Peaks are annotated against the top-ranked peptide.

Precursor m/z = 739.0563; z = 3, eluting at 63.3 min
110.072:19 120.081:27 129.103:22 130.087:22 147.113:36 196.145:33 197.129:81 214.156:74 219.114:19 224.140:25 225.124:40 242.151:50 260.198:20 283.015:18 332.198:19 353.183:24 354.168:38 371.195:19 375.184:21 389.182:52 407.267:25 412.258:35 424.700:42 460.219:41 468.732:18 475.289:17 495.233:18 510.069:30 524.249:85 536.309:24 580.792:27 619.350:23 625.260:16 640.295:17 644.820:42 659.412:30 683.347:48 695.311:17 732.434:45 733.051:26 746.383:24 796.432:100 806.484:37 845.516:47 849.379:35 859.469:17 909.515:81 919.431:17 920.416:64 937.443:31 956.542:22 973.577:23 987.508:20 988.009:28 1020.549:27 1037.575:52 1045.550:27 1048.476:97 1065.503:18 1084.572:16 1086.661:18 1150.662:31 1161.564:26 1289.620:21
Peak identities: 147.11 [y1]; 260.20 [y2]; 407.27 [y3]; 536.31 [y4]; 683.35 [y5]; 796.43 [y6]; 909.52 [y7]; 1037.58 [y8]; 1150.66 [y9]; 987.51 [y17(2+)]; 242.15 [b2]; 371.20 [b3]; 937.44 [b9]; 1065.50 [b10]; 129.10 [y1-18]; 130.09 [y1-17]; 619.35 [y5-64]; 732.43 [y6-64]; 845.52 [y7-64]; 973.58 [y8-64]; 1020.55 [y8-17]; 1086.66 [y9-64]; 224.14 [b2-18]; 225.12 [b2-17]; 353.18 [b3-18]; 354.17 [b3-17]; 640.30 [b6-18]; 389.18 [b7-18(2+)]; 849.38 [b8-17]; 424.70 [b8-18(2+)]; 919.43 [b9-18]; 920.42 [b9-17]; 460.22 [b9-18(2+)]; 1048.48 [b10-17]; 524.25 [b10-18(2+)]; 1161.56 [b11-17]; 580.79 [b11-18(2+)]; 1289.62 [b12-17]; 644.82 [b12-18(2+)]; 214.16 [a2]; 733.05 [precursor-18(3+)]; 110.07 [immonium H]; 120.08 [immonium F]; 988.01 [y17(2+) M+1]
Best hit: QLEAESHAAQLQILM[Oxidation]EFLK
P(correct): 0.99
Modified residues: oxidation on M15
Theoretical neutral mass: 2214.1355 Da
Precursor mass error: +5.2 ppm
Explained intensity: 76%
Cleavages seen: 12 of 18
Protein match: E3 ubiquitin-protein ligase COP1 (COP1, Q8NHY2)
Measured neutral mass: 2214.147 Da
Residues whose order the peaks leave open: Q1-L2, A4-A9

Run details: The specimen is from Homo sapiens. Digestion protease: trypsin. Fragmented by HCD.